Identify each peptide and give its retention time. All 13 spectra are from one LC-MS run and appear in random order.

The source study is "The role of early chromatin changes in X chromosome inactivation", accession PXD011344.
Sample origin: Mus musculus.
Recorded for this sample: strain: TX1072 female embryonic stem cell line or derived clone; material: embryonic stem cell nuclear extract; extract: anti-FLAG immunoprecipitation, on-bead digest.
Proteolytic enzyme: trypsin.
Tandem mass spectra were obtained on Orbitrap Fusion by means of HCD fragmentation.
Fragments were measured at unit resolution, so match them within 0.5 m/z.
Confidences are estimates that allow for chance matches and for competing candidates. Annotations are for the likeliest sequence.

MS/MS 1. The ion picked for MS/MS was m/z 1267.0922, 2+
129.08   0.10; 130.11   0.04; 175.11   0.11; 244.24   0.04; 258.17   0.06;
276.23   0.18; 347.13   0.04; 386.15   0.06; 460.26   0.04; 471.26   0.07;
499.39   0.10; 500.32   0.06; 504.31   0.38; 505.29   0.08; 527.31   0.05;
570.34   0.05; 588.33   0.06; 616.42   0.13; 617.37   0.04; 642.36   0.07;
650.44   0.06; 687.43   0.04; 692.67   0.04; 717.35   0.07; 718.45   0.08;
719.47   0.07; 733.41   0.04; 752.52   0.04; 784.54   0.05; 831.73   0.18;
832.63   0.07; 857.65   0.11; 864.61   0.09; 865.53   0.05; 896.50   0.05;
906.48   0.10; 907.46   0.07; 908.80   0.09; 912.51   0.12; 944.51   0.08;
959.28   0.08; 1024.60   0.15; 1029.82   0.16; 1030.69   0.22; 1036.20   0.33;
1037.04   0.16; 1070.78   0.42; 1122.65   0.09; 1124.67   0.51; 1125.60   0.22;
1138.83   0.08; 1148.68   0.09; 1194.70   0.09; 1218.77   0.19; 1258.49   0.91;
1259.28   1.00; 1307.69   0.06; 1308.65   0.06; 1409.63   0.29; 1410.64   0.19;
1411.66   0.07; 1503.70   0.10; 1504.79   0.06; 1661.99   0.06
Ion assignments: parent-H2O^2 = 1258.49 | b11 = 1124.67 | y4 = 504.31 | y12 = 1409.63 | b11 13C = 1125.60 | y12 13C = 1410.64 | y2 = 276.23 | b6 = 616.42 | b9 = 912.51 | y1 = 175.11 | a1 = 129.08 | y7 = 906.48 | y9 = 1122.65 | y4 13C = 505.29 | y7 13C = 907.46 | a6 = 588.33 | y2-H2O = 258.17 | b8 = 784.54 | b5-H2O = 527.31 | b6 13C = 617.37 | b2 = 244.24
Leading candidate: RSSTLAPAQPDGTESEWTDVETR
Posterior probability: 99%
Alternatives: none in contention
RT: 41.5 min

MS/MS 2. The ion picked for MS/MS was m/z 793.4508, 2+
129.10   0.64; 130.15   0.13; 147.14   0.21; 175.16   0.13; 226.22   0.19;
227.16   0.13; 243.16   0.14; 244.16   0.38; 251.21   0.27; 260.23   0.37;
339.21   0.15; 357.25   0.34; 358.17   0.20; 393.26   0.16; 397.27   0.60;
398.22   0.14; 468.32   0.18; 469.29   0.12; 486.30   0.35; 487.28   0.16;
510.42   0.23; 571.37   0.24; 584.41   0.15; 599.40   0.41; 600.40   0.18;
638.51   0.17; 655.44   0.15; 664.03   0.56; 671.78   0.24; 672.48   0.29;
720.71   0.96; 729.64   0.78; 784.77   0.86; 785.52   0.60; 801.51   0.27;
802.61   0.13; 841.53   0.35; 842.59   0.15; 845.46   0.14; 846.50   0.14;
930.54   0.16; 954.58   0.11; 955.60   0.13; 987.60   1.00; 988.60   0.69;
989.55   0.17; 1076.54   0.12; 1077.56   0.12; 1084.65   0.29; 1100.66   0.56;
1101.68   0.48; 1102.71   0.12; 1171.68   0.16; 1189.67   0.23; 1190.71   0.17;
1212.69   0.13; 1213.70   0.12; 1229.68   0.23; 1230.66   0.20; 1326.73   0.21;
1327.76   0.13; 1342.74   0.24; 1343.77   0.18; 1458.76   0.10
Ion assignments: y8 = 987.60 | b12^2 or y12-H2O^2 = 720.71 | parent-H2O^2 = 784.77 | y12^2 = 729.64 | y8 13C = 988.60 | y1-H2O = 129.10 | y3 = 397.27 | y9 = 1100.66 | b11^2 = 664.03 | y9 13C = 1101.68 | b5 = 599.40 | b2 = 244.16 | y2 = 260.23 | b4 = 486.30 | b3 = 357.25 | y6 = 801.51 | y11 = 1342.74 | a5 = 571.37 | b10 = 1189.67 | y10 = 1229.68 | y4 = 510.42 | y1 = 147.14 | b11 = 1326.73 | y10 13C = 1230.66 | b2-H2O = 226.22 | y11 13C = 1343.77 | b4-H2O = 468.32 | b5 13C = 600.40 | y5 = 638.51 | b10 13C = 1190.71 | b10-H2O = 1171.68 | y7 or b8-H2O = 930.54 | b3-H2O = 339.21 | y3 13C = 398.22 | y2-NH3 = 243.16 | y6 13C = 802.61 | y10-NH3 = 1212.69 | b11 13C = 1327.76 | y10-NH3 13C = 1213.70 | b9 = 1076.54
Leading candidate: KDLEIGEYKIHLK
Posterior probability: 99%
Alternatives: none in contention
RT: 34.1 min

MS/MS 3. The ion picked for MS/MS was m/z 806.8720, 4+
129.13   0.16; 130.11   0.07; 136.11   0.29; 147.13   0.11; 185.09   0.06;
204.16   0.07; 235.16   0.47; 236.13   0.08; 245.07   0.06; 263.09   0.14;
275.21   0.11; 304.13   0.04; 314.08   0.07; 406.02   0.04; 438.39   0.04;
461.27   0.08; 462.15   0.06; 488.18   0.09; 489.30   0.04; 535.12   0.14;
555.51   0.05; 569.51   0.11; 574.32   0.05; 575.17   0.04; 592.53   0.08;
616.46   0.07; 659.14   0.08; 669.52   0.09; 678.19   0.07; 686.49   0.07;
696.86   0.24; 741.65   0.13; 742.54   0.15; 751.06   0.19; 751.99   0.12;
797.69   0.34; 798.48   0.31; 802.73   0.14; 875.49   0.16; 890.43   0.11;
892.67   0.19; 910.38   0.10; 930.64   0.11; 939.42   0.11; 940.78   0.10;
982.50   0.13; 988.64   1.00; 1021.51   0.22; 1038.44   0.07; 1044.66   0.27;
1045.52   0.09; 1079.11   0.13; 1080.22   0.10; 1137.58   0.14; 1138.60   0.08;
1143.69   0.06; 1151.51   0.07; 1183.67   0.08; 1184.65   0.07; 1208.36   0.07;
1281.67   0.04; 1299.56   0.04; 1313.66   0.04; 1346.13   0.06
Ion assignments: a2 = 235.16 | imm(Y) = 136.11 | y17^2 = 1044.66 | y17^3 = 696.86 | b18^2 = 1021.51 | b16^2 = 892.67 | y1-H2O = 129.13 | a8 = 875.49 | b2 = 263.09 | b10 = 1137.58 | b5 or y4 = 535.12 | b19^2 = 1079.11 | y7 = 939.42 | y2 = 275.21 | y15^2 = 930.64 | b10^2 = 569.51 | y1 = 147.13 | y9^2 = 592.53 | y9 = 1183.67 | b10 13C = 1138.60 | a9 = 1038.44 | y9 13C = 1184.65 | b20^2 = 1143.69 | b2-H2O = 245.07 | b22^2 = 1281.67
Leading candidate: YVSGKRPDYAPMESSDEEDEEFQFIKK
Posterior probability: 99%
Alternatives: none in contention
RT: 42.5 min

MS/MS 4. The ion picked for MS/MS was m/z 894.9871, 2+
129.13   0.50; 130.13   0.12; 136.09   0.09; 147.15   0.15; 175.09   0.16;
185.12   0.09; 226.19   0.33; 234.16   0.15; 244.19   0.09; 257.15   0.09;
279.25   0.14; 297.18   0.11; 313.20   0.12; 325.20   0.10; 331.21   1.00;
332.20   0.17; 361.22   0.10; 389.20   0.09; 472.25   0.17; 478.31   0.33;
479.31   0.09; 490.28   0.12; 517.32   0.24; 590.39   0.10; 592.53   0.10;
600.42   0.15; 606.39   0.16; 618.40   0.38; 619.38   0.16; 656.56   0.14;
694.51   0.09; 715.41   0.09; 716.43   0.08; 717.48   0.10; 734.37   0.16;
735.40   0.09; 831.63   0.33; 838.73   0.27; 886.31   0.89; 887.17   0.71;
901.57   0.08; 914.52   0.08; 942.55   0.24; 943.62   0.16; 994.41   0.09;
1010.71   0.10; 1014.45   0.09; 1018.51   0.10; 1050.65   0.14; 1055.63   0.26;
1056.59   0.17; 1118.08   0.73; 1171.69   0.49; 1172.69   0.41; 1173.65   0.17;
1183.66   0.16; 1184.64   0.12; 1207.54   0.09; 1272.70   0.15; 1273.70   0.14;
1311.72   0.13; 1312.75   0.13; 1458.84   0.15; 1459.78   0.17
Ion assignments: y3 = 331.21 | parent-H2O^2 = 886.31 | y1-H2O = 129.13 | y10 = 1171.69 | y10 13C = 1172.69 | b6 = 618.40 | b2 = 226.19 | y4 = 478.31 | b10 = 1055.63 | b9 = 942.55 | b5 = 517.32 | b11 = 1183.66 | b9 13C = 943.62 | b6 13C = 619.38 | y5 = 606.39 | y6 = 734.37 | y1 = 147.15 | b6-H2O = 600.42 | y2 = 234.16 | y11 = 1272.70 | b13 = 1458.84 | b3-H2O = 279.25 | b12^2 = 656.56 | y11 13C = 1273.70 | b12 13C = 1312.75 | b12 = 1311.72 | y3-H2O = 313.20 | b11 13C = 1184.64 | b3 = 297.18 | a6 = 590.39 | y6-NH3 = 717.48 | b11^2 = 592.53 | imm(Y) = 136.09 | b7 = 715.41 | y6 13C = 735.40 | y4 13C = 479.31 | a9 = 914.52
Leading candidate: KPAGYTPQVIQQFPSK
Posterior probability: 99%
Alternatives: none in contention
RT: 34.5 min

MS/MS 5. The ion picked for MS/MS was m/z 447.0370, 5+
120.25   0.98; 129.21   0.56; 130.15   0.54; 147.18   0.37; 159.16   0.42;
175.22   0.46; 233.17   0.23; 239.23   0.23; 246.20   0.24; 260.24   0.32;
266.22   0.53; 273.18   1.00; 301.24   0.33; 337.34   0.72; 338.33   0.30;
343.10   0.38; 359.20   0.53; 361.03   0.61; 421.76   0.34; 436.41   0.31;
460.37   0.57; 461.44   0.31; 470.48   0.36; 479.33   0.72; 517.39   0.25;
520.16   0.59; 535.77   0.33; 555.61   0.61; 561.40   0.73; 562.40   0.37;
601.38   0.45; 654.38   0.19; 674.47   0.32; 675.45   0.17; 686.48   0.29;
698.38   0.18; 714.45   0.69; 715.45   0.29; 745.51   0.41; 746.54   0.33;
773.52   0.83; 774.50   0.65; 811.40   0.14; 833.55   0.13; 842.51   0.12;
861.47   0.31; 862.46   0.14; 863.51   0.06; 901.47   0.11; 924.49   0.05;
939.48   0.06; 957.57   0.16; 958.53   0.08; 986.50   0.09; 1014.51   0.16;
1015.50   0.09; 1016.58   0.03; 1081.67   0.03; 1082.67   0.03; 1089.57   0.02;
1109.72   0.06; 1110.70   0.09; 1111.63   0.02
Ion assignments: a2 = 273.18 | imm(F) = 120.25 | y8^2 = 479.33 | imm(W) = 159.16 | y1 = 147.18 | y7^2 = 421.76 | y9^2 = 535.77 | b2 = 301.24 | y2 = 260.24 | b11-H2O^2 = 686.48 | y4 = 517.39 | y5 = 654.38 | y8 = 957.57 | b8 = 1014.51 | y7 = 842.51 | b7 = 901.47 | b8 13C = 1015.50 | b16^2 or a8 = 986.50 | y8 13C = 958.53 | y8-H2O = 939.48
Leading candidate: NWPSRPYLFLDSTHKELK
Posterior probability: 99%
Alternatives: none in contention
RT: 42.2 min

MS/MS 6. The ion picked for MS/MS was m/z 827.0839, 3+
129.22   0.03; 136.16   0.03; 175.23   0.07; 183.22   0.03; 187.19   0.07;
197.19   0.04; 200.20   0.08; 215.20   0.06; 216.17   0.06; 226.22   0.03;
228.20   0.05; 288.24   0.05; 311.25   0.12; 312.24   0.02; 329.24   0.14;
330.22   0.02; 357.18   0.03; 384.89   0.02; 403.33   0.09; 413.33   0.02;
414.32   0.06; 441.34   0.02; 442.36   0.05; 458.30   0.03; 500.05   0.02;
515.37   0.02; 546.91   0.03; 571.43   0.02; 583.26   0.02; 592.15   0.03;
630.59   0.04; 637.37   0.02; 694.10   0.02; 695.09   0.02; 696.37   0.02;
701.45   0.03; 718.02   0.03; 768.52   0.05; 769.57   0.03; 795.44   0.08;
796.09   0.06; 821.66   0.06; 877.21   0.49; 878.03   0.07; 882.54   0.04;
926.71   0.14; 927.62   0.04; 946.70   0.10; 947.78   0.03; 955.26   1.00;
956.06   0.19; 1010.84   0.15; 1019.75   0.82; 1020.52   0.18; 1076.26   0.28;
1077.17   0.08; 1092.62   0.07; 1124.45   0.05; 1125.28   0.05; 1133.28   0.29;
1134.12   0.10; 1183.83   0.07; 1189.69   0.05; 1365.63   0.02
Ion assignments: y16^2 = 955.26 | y17^2 = 1019.75 | y14^2 = 877.21 | y19^2 = 1133.28 | y18^2 = 1076.26 | y17-H2O^2 = 1010.84 | y15^2 = 926.71 | b3 = 329.24 | b3-H2O = 311.25 | y3 = 403.33 | y13^2 = 795.44 | y1 = 175.23 | y20^2 = 1183.83 | a2 = 187.19 | b2 = 215.20 | b4 = 442.36 | b2-H2O = 197.19 | y10^2 = 630.59 | imm(Y) = 136.16 | y8^2 = 515.37 | b5 = 571.43 | y11^2 = 695.09
Leading candidate: LTNLEGVYNSETEKLRNDVER
Posterior probability: 99%
Alternatives: none in contention
RT: 48.3 min

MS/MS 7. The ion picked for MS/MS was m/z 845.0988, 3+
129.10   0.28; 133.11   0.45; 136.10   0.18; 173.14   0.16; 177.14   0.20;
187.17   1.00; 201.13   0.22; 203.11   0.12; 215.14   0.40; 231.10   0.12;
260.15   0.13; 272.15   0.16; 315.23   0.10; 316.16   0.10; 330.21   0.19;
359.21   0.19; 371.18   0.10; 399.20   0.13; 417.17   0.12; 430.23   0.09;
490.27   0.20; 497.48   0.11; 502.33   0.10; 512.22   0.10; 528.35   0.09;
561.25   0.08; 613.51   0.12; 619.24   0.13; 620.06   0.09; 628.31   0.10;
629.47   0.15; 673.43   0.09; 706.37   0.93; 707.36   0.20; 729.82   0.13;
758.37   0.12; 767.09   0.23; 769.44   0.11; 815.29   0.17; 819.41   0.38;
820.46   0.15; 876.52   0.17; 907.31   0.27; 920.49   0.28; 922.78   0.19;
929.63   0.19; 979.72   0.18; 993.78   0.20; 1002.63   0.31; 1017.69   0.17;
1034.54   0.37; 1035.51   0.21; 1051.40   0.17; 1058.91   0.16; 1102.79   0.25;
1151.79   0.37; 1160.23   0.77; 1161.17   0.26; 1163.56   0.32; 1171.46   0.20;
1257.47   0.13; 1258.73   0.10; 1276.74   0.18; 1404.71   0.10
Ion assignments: a2 = 187.17 | y6 = 706.37 | y20^2 = 1160.23 | b2 = 215.14 | y7 = 819.41 | y9 = 1034.54 | y10 = 1163.56 | y17^2 = 1002.63 | y8 = 920.49 | y19^2 = 1102.79 | y13^2 = 767.09 | y9 13C = 1035.51 | y6 13C = 707.36 | y4 = 490.27 | y3 = 359.21 | b3 = 330.21 | y11 = 1276.74 | y2 = 272.15 | b11^2 = 629.47 | y7 13C = 820.46 | y5 = 619.24 | b4-H2O = 399.20 | b4 = 417.17 | b7-H2O = 769.44 | a5 = 502.33 | y12 = 1404.71
Leading candidate: TLDSLEQTIKQLENTISEMSPR
Posterior probability: 99%
Alternatives: none in contention
RT: 112.3 min

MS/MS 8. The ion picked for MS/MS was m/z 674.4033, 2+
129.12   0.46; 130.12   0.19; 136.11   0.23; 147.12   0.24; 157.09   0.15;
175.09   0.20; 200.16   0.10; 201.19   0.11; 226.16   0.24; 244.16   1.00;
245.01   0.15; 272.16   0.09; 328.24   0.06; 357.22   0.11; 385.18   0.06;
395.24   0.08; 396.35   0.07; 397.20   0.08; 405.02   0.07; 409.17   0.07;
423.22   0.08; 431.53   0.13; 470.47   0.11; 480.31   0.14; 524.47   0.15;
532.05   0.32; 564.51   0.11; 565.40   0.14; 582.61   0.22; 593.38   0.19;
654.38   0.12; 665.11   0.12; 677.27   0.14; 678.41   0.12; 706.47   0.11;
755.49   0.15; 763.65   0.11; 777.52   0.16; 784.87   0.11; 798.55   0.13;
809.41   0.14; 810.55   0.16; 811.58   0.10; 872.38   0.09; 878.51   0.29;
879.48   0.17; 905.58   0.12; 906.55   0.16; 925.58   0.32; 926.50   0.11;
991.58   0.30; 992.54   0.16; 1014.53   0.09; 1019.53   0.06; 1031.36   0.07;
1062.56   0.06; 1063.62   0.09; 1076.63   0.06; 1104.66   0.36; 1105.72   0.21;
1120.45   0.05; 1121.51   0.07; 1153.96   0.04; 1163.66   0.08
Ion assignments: y2 = 244.16 | y1-H2O = 129.12 | b11 = 1104.66 | y10^2 = 532.05 | y9 = 925.58 | b10 = 991.58 | b9 = 878.51 | y1 = 147.12 | y2-H2O = 226.16 | y11^2 = 582.61 | b11 13C = 1105.72 | b6 = 593.38 | b9 13C = 879.48 | b10 13C = 992.54 | y7 = 755.49 | a2 = 157.09 | a6 = 565.40 | b5 = 480.31 | b7 = 706.47 | y9 13C = 926.50 | y3 = 357.22 | y4 = 470.47 | y11 = 1163.66 | b4 = 423.22 | a4 = 395.24 | y10 = 1062.56 | a11 = 1076.63
Leading candidate: ALTHGIIGDLLPK
Posterior probability: 99%
Alternatives: none in contention
RT: 57.1 min

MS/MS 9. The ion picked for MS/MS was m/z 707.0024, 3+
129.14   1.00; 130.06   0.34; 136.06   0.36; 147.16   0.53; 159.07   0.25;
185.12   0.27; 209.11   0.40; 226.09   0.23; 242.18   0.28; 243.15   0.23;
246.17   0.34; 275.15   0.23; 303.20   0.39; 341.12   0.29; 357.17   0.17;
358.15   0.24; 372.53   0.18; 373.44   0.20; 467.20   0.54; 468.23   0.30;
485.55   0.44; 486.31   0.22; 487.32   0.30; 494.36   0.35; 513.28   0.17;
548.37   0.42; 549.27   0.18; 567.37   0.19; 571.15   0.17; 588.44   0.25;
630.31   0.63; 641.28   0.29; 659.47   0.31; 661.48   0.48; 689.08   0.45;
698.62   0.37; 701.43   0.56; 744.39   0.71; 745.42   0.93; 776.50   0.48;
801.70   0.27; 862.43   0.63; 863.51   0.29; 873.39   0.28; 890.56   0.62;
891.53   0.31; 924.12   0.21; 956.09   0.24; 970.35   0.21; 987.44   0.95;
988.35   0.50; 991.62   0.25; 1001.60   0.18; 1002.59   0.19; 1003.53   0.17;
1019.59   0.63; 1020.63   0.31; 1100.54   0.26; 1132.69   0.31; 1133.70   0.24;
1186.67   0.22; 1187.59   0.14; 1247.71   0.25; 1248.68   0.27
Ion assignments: y1-H2O = 129.14 | b8 = 987.44 | y13^2 = 745.42 | b6 = 744.39 | y9 = 1019.59 | b5 = 630.31 | y8 = 890.56 | parent-H2O^3 = 701.43 | b4 = 467.20 | y1 = 147.16 | b8 13C = 988.35 | y6 = 661.48 | y7 = 776.50 | y5 = 548.37 | b2 = 209.11 | imm(Y) = 136.06 | b8^2 = 494.36 | y2 = 246.17 | y10 = 1132.69 | y9 13C = 1020.63 | b15^2 = 873.39 | b9 = 1100.54 | y17^2 = 991.62 | y11 = 1247.71 | y16^2 = 956.09 | y10 13C = 1133.70 | b8-NH3 = 970.35 | y9-NH3 = 1002.59 | y9-H2O = 1001.60 | y5 13C = 549.27
Leading candidate: HAEEYNQDLENDLSSKVK
Posterior probability: 99%
Alternatives: none in contention
RT: 28.0 min

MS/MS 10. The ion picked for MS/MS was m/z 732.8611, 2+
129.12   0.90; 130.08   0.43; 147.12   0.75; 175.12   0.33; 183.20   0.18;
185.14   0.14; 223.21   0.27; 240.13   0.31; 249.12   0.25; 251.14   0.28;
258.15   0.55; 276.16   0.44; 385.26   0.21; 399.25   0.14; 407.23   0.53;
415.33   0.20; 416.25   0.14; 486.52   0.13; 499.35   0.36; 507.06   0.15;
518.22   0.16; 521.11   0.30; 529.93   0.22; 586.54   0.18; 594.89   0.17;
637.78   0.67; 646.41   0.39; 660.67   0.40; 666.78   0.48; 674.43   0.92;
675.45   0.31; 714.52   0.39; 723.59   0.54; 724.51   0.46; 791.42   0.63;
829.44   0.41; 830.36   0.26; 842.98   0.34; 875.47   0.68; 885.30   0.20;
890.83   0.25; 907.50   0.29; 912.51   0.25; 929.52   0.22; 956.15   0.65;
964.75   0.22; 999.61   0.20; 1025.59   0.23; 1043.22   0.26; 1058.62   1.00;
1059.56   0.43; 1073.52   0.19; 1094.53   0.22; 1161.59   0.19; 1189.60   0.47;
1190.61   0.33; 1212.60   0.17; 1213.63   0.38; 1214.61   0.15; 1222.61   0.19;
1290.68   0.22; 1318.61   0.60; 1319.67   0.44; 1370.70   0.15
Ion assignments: b9 = 1058.62 | b5 = 674.43 | y1-H2O = 129.12 | y1 = 147.12 | y7 = 791.42 | b11 = 1318.61 | parent-H2O^2 = 723.59 | y3 = 407.23 | b10 = 1189.60 | b11 13C = 1319.67 | y2 = 276.16 | b9 13C = 1059.56 | a5 = 646.41 | a4 = 499.35 | b10 13C = 1190.61 | b5 13C = 675.45 | b8-NH3 = 912.51 | a11 = 1290.68 | b9^2 = 529.93 | b8 = 929.52 | a10 = 1161.59 | y4-H2O = 518.22 | b3 = 399.25
Leading candidate: IREQFPGTEMEK
Posterior probability: 99%
Alternatives: none in contention
RT: 21.1 min

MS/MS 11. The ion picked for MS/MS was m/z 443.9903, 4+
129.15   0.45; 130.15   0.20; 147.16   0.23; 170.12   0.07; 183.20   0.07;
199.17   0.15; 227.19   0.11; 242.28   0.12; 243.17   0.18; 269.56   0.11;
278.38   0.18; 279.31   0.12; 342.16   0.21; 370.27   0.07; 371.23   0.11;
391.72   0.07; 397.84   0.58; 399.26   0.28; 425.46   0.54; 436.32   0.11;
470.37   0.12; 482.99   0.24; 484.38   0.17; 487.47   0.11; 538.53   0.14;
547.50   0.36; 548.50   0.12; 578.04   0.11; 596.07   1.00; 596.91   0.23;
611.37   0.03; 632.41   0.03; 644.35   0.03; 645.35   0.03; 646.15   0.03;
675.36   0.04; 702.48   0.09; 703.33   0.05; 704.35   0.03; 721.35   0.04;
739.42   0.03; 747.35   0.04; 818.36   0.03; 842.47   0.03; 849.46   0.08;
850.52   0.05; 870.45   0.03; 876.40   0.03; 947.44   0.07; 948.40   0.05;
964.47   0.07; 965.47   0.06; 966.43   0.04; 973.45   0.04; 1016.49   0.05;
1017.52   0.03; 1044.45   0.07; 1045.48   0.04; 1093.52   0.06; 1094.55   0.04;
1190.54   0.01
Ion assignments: y10^2 = 596.07 | y10^3 = 397.84 | y7^2 = 425.46 | y1-H2O = 129.15 | y9^2 = 547.50 | y8^2 = 482.99 | y1 = 147.16 | b4 = 484.38 | y9-H2O^2 = 538.53 | b2 = 242.28 | y7 = 849.46 | y8 = 964.47 | y9 = 1093.52 | y7 13C = 850.52 | y9 13C = 1094.55 | y10 = 1190.54
Leading candidate: IKLEVPEDLRQMCAK
Posterior probability: 99%
Alternatives: none in contention
RT: 52.1 min

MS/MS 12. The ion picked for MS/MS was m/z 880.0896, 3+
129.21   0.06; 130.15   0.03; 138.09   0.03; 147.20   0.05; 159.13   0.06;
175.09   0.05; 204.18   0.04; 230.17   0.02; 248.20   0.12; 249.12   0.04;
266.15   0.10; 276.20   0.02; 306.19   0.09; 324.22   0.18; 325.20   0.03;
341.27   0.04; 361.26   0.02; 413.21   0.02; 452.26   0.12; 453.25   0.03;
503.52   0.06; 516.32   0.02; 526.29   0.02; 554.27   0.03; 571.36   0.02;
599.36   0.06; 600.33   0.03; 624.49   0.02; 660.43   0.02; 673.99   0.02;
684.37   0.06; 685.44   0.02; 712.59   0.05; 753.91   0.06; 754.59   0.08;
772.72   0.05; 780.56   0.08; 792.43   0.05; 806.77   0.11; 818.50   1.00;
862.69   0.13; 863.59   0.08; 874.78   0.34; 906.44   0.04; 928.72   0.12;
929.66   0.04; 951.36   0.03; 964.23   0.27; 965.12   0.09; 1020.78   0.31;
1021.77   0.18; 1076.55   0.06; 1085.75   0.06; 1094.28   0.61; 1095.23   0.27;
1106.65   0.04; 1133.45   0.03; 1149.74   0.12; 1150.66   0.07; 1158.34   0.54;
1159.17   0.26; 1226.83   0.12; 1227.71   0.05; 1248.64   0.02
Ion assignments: y21^3 = 818.50 | y19^2 = 1094.28 | y20^2 = 1158.34 | y18^2 = 1020.78 | y17^2 = 964.23 | b3 = 324.22 | y15^2 = 862.69 | b4 = 452.26 | y16^2 = 928.72 | y21^2 = 1226.83 | b3-H2O = 306.19 | y7 = 780.56 | b5 = 599.36 | a2 = 159.13 | y13^2 = 753.91 | b6 = 712.59 | y1 = 175.09 | y10 = 1106.65 | b5 13C = 600.33 | b4 13C = 453.25 | y5 = 624.49
Leading candidate: SVHQFLAMCDRDETPQGVKYTGR
Posterior probability: 99%
Alternatives: none in contention
RT: 36.6 min

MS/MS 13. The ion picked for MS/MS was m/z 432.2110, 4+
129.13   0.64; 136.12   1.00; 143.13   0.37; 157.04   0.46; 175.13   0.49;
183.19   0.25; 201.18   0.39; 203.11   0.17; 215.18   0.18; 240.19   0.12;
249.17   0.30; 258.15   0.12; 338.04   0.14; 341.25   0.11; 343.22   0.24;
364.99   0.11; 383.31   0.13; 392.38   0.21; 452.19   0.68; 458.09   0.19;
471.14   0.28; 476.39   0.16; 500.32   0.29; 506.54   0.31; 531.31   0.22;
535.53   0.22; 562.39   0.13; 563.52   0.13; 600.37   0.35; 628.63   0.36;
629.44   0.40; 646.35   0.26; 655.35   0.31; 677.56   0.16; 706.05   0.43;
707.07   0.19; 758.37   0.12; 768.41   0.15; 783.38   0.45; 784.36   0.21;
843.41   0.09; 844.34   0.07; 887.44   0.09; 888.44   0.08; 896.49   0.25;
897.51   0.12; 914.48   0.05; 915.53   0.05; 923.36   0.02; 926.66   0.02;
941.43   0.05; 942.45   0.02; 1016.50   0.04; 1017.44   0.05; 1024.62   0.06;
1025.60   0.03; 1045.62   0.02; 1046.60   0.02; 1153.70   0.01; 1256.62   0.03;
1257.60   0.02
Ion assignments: y11^3 or b5-H2O = 452.19 | y1 = 175.13 | y1-H2O = 157.04 | y6 = 783.38 | y12^2 = 706.05 | y10^2 = 628.63 | y12^3 = 471.14 | y5 = 646.35 | y7 = 896.49 | y4 = 531.31 | y6^2 = 392.38 | y6 13C = 784.36 | b2 = 203.11 | y11^2 = 677.56 | y7 13C = 897.51 | y8 = 1024.62 | y10 = 1256.62 | y8 13C = 1025.60 | y10 13C = 1257.60 | y9 = 1153.70
Leading candidate: SDLGPCEKIHDENLR
Posterior probability: 99%
Alternatives: none in contention
RT: 21.1 min